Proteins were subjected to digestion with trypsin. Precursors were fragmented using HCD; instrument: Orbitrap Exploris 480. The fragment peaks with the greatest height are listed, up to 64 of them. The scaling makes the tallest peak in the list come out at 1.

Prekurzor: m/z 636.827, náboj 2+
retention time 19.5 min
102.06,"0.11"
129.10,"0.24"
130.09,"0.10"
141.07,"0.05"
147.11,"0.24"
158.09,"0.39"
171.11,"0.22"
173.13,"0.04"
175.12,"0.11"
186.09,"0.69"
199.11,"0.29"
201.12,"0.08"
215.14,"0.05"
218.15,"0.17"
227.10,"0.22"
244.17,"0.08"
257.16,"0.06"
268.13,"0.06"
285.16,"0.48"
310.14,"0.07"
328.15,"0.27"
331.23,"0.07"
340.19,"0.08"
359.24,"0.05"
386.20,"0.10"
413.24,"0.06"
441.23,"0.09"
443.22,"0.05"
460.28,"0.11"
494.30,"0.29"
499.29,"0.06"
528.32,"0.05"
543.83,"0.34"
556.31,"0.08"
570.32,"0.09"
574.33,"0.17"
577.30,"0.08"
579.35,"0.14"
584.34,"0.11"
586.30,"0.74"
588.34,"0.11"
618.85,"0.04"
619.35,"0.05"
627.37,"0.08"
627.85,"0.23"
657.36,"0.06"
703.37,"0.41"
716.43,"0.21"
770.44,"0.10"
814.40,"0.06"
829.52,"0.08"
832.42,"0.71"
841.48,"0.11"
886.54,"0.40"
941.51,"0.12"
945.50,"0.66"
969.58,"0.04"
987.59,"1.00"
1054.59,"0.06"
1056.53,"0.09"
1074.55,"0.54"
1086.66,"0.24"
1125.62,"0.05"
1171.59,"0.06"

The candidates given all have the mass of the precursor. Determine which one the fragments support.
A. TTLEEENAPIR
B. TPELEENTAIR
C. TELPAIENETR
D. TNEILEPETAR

The answer is TPELEENTAIR, option B.

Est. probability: 99%
What each peak is:
102.06: imm. E
158.09: y1-NH3
171.11: a2
175.12: y1
199.11: b2
227.10: internal PE
310.14: b3-H2O
328.15: b3
340.19: internal PEL
359.24: y3
413.24: a4
441.23: b4
460.28: y4
574.33: y5
577.30: y10-H2O++
586.30: y10++
703.37: y6
814.40: y7-H2O
832.42: y7
945.50: y8
1056.53: y9-H2O
1074.55: y9
1171.59: y10
Looks chimeric with: NAVTGIKQELAK (2+), giving y1 147.11, b2 186.09, y2 218.15, b3 285.16, y3 331.23, b4 386.20, b5 443.22, b6 556.31, y5 588.34, y6 716.43, y7 829.52, y8 886.54, b9 941.51, y9 987.59, b10 1054.59, y10 1086.66, b11 1125.62